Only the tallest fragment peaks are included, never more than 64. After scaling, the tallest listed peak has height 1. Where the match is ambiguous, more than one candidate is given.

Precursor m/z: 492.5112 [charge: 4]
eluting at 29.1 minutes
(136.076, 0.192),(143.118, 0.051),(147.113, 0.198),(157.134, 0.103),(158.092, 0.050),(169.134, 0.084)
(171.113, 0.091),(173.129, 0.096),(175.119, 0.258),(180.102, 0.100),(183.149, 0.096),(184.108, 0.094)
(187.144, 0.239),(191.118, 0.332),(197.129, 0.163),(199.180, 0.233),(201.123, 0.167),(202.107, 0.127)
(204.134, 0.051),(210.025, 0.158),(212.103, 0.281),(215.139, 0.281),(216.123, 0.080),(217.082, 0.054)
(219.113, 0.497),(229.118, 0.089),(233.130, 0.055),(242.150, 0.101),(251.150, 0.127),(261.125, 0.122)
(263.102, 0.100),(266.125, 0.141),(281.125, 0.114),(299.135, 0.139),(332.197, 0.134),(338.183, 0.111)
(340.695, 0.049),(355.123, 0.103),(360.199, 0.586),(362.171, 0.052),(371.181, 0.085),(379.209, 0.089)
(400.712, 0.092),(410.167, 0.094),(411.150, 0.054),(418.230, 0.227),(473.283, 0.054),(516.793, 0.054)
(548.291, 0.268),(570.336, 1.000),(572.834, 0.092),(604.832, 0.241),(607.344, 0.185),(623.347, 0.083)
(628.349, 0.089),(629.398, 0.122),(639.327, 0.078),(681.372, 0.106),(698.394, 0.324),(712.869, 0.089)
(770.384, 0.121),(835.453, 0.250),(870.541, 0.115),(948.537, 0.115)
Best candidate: FALPNSEIM[+15.9949]IHQPLGGAR
How sure: 99%
Next best: none in contention
PTMs: oxidation on M9
Molecular formula: C87H139N25O25S
Calculated monoisotopic mass: 1966.0095 Da
Error: +3.2 ppm
Matched intensity: 59%
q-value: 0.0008
Taxon: Acetivibrio thermocellus
Annotation:
175.119: y1
360.199: y4
473.283: y5
570.336: y6
698.394: y7
835.453: y8
418.230: y8²⁺
948.537: y9
548.291: y10²⁺
604.832: y11²⁺
712.869: y13²⁺
219.113: b2
332.197: b3
158.092: y1-NH3
681.372: y7-NH3
572.834: y11-CH4SO²⁺
191.118: a2
143.118: int(LG-CO)
171.113: int(LG)
184.108: int(PN-CO)
212.103: int(PN)
217.082: int(SE)
233.130: int(IM[+15.9949]-CO)
251.150: int(IH)
261.125: int(IM[+15.9949])
266.125: int(HQ)
281.125: int(PNS-H2O)
299.135: int(PNS)
379.209: int(IHQ)

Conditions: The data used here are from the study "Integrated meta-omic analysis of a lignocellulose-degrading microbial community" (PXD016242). Sample details: organism: SEM1b microbial consortium (Ruminiclostridium thermocellum, Coprothermobacter proteolyticus, Methanothermobacter thermautotrophicus and others); material: cells from culture; medium: spruce cellulose medium; time: 13 h. The sample was digested using trypsin. The instrument was Q Exactive, and the fragmentation method was HCD.